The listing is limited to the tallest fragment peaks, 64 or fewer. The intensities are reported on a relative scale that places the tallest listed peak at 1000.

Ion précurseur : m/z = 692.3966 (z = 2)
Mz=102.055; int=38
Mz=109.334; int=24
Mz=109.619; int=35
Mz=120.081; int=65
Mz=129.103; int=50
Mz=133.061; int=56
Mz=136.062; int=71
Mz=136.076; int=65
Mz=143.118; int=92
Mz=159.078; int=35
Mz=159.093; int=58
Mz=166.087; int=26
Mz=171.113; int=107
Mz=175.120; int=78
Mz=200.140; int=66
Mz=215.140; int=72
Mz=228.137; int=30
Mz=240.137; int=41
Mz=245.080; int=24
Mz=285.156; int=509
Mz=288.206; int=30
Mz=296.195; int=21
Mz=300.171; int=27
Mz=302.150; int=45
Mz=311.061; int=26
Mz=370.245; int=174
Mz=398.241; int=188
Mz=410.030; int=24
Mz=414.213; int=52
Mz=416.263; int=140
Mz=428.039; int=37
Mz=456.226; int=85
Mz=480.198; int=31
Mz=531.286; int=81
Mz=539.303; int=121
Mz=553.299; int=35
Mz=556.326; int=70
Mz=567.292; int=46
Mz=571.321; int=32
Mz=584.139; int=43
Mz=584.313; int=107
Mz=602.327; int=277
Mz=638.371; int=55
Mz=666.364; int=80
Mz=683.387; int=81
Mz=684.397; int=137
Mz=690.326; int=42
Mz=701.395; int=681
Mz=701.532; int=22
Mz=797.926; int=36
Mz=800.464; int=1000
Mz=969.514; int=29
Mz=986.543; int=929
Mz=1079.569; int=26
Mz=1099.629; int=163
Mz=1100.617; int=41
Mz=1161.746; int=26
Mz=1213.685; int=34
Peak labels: 143.118: a2, 159.093: immonium W, 171.113: b2, 175.120: y1, 200.140: int LN-CO, 228.137: int LN, 285.156: b3, 288.206: y2, 300.171: int LW, 370.245: a4, 398.241: b4, 414.213: int NLW, 416.263: y3, 531.286: y4, 567.292: b5-NH3, 602.327: y5, 666.364: b6-NH3, 683.387: b6, 701.395: y6, 800.464: y7, 969.514: y8-NH3, 986.543: y8, 1099.629: y9
Call: GLNLWVVADQLR - 90%
Modifications: none; Calculated mass: 1382.7670 Da; Precursor mass error: +8.4 ppm; Explained intensity: 74%; Cleavages seen: 10 of 11; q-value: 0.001; Precursor neutral mass: 1382.779 Da

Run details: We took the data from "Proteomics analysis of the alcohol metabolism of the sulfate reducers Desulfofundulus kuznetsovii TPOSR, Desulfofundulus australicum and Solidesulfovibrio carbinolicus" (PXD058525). The proteins were cleaved with trypsin. Note that the data were acquired on Orbitrap Exploris 480 with HCD fragmentation.